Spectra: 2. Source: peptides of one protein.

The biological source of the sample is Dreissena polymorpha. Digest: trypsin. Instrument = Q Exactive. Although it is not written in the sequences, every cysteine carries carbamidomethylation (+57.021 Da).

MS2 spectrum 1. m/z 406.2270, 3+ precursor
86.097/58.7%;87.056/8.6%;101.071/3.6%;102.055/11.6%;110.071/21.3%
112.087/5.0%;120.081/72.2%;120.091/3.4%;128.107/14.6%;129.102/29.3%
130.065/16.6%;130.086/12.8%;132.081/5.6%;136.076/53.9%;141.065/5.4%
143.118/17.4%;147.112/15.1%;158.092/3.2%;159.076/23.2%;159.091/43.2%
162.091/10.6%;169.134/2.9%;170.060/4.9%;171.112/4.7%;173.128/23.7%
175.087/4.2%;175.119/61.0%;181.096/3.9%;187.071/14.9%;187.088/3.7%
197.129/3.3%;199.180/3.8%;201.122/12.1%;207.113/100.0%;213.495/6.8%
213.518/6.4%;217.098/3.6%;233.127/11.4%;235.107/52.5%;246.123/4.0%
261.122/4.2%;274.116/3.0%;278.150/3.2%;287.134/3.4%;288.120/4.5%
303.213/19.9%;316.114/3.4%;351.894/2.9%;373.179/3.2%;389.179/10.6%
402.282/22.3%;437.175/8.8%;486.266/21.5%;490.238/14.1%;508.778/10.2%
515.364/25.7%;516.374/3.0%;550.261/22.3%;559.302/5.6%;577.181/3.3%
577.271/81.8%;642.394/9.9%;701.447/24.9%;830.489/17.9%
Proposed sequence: VTGEEWLVKR
Confidence: 0.99
Peak assignments: 175.12 -> y(1), 86.10 -> Imm-L/I, 159.09 -> Imm-W, 515.36 -> y(4), 701.45 -> y(5), 173.13 -> a(2), 402.28 -> y(3), 303.21 -> y(2), 830.49 -> y(6), 201.12 -> b(2), 102.06 -> Imm-E, 508.78 -> y(8)++, 559.30 -> y(9)++, 112.09 -> Imm-R-NH3, 288.12 -> int(TGE), 316.11 -> int(GEE), 158.09 -> y(1)-NH3

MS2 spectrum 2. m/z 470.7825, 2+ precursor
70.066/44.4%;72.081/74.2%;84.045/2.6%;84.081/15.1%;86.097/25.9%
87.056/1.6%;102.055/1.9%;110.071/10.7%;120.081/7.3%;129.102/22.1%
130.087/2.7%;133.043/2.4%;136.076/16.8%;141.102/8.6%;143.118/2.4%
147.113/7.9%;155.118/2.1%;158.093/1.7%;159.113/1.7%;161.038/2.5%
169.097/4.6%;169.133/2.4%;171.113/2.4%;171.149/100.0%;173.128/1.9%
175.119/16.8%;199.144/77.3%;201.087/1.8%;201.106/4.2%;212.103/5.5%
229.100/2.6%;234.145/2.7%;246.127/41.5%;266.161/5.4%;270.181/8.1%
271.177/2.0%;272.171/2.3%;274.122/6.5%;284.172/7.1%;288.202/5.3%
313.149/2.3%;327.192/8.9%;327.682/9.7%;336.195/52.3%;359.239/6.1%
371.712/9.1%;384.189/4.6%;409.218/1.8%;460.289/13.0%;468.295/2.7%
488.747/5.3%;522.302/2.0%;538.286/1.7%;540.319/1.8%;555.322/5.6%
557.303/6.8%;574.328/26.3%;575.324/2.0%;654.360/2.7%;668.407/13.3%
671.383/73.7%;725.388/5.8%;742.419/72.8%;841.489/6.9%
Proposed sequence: VVAPNTALR
Confidence: 0.99
Peak assignments: 171.15 -> a(2), 199.14 -> b(2), 72.08 -> Imm-V, 671.38 -> y(6), 742.42 -> y(7), 336.20 -> y(6)++, 70.07 -> Imm-P, 574.33 -> y(5), 86.10 -> Imm-L/I, 175.12 -> y(1), 460.29 -> y(4), 327.68 -> y(6)-NH3++, 371.71 -> y(7)++, 327.19 -> y(6)-H2O++, 141.10 -> int(AP-CO), 270.18 -> b(3), 841.49 -> y(8), 557.30 -> y(5)-NH3, 359.24 -> y(3), 725.39 -> y(7)-NH3, 212.10 -> int(PN), 288.20 -> y(2), 169.10 -> int(AP), 384.19 -> int(APNT), 654.36 -> y(6)-NH3, 143.12 -> int(VA-CO), 171.11 -> int(VA), 313.15 -> int(PNT), 271.18 -> y(2)-NH3, 158.09 -> y(1)-NH3, 87.06 -> Imm-N

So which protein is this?
Major vault protein (DPMN_006608, A0A9D4MVN2).

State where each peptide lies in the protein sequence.
VVAPNTALR (119-127), VTGEEWLVKR (196-205).

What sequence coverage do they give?
A total of 19 of 863 residues (2%).